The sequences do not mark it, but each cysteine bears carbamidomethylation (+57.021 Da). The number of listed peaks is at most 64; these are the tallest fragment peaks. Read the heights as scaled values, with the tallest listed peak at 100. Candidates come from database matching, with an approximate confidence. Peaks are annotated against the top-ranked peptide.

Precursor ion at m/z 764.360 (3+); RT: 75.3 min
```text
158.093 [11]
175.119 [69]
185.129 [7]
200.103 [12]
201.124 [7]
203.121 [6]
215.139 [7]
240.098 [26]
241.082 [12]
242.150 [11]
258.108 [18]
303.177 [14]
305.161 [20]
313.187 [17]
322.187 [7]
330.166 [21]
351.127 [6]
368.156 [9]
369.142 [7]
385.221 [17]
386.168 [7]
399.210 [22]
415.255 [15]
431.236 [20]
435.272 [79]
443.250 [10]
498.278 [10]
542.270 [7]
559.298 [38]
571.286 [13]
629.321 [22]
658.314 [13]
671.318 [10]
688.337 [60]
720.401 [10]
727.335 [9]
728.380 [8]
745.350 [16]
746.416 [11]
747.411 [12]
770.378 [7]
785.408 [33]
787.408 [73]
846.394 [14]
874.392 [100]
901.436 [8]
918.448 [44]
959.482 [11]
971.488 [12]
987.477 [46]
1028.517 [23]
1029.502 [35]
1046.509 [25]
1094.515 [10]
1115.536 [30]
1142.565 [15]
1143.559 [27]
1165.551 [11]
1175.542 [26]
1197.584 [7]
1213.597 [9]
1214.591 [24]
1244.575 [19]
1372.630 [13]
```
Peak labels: y1 +R at 175.119, y2 +Q at 303.177, y3 +Q at 431.236, y4 +Q at 559.298, y5 +E at 688.337, y6 +V at 787.408, y7 +M at 918.448, y8 +Q at 1046.509, y9 +E at 1175.542, b3 +RLD at 385.221, b5 +GE at 571.286, b6 +S at 658.314, b7 +S at 745.350, b8 +E at 874.392, b9 +L at 987.477, b10 +Q at 1115.536, b11 +E at 1244.575, b12 +Q at 1372.630, y1-NH3 at 158.093, y4-NH3 at 542.270, y5-NH3 at 671.318, y6-NH3 at 770.378, b7-H2O at 727.335, a8 at 846.394, a9 at 959.482, internal-QE-H2O at 240.098, internal-LQ at 242.150, internal-QE at 258.108, internal-SEL at 330.166, internal-QEQ-H2O at 368.156, internal-QEQ at 386.168
Peptide call: RLDGESSELQEQMVEQQQR with an M+1 precursor - fairly confident
Mods: none
Chemical formula: C91H152N30O37S
Monoisotopic mass: 2289.0655 Da
Source protein: Myosin-14 (MYH14, Q7Z406)
Residues whose order the peaks leave open: R1-D3, G4-E5

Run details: Organism of origin: Homo sapiens. Recorded for this sample: material: colon mucosa biopsy (sigmoid); clinical group: healthy control; method: nanoLC C18, Q Exactive Plus, positive DDA, label-free. Enzyme used for proteolysis: trypsin. Peptide fragmentation: HCD.